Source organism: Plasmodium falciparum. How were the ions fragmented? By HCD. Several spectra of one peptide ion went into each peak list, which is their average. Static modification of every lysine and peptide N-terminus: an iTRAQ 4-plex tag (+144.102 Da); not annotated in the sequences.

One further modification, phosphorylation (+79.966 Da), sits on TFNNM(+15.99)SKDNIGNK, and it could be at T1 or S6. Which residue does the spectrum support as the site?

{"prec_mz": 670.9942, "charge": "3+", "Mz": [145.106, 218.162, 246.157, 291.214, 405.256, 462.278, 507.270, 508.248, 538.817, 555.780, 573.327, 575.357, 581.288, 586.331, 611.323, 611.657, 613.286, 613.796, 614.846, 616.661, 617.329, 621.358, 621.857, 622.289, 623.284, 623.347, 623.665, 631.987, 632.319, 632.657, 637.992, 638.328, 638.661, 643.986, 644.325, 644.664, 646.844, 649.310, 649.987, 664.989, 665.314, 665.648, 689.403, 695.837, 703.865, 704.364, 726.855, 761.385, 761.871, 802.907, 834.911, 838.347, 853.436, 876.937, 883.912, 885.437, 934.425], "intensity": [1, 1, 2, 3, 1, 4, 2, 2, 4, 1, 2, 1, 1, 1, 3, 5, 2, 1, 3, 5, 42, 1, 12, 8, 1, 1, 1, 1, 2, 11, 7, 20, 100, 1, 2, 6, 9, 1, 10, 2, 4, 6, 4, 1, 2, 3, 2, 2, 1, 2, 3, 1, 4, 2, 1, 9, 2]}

The modification lies on S6, hence TFNNM(+15.99)S(+79.97)KDNIGNK. The evidence from b(1) at 246.157, b(3) at 507.270 and y(9)++ at 695.837 fits S6 and not T1.

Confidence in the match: 99%
Fragment assignments: 291.214 is y(1), 405.256 is y(2), 462.278 is y(3), 575.357 is y(4), 689.403 is y(5), 538.817 is y(7)++, 695.837 is y(9)++, 246.157 is b(1), 507.270 is b(3), 573.327 is y(8)-H3PO4++, 646.844 is y(9)-H3PO4++, 703.865 is y(10)-H3PO4++, 218.162 is a(1), 638.328 is parent-H3PO4+++, 664.989 is parent-H2O+++, 665.314 is parent-NH3+++, 145.106 is cleaved tag, 665.648 is parent-NH3+++ isotope, 704.364 is y(10)-H3PO4++ isotope